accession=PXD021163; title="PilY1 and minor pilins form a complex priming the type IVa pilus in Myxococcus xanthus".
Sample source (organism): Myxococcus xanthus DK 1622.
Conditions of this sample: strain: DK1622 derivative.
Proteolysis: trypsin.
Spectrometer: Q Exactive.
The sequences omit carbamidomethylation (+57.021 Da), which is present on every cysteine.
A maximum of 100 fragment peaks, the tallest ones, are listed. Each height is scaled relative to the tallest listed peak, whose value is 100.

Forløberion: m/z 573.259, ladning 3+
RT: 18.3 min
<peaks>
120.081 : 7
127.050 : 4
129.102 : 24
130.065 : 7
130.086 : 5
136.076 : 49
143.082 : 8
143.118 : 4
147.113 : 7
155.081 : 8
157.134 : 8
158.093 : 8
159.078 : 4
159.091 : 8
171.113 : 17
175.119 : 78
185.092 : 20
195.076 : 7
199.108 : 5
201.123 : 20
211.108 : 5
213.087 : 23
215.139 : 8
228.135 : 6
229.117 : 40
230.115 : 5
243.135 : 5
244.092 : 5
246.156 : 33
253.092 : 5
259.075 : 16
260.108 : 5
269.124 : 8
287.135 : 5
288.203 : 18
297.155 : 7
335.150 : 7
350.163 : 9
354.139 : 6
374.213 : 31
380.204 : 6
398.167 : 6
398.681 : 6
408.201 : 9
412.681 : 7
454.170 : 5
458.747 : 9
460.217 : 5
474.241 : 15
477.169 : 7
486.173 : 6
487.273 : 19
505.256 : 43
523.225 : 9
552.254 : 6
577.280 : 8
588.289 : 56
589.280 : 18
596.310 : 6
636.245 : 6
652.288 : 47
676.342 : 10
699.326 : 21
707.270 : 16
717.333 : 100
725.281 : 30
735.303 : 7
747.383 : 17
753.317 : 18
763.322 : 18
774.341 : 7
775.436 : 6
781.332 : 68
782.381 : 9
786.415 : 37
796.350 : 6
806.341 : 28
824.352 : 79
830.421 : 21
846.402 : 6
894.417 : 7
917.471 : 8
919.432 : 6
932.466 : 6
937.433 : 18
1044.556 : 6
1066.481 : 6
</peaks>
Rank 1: VGNHDETAIEM(+15.99)MQAR (confidence 0.95)
PTMs: oxidation on M11; Molecular formula: C68H112N22O26S2; Theoretical neutral mass: 1716.7560 Da; Backbone bonds with an ion: 10 of 14; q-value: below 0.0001; Stretches of unproven order: V1-H4, E6-T7
Matched peaks:
mz,ion
175.119,y1
246.156,y2
374.213,y3
505.256,y4
652.288,y5
781.332,y6
894.417,y7
408.201,b4
523.225,b5
753.317,b7
824.352,b8
412.681,b8++
937.433,b9
1066.481,b10
158.093,y1-NH3
588.289,y5-CH4SO
717.333,y6-CH4SO
763.322,y6-H2O
830.421,y7-CH4SO
735.303,b7-H2O
806.341,b8-H2O
919.432,b9-H2O
460.217,b9-H2O++
129.102,a2
380.204,a4
215.139,internal-IE-CO
243.135,internal-IE
253.092,internal-HD
260.108,internal-MQ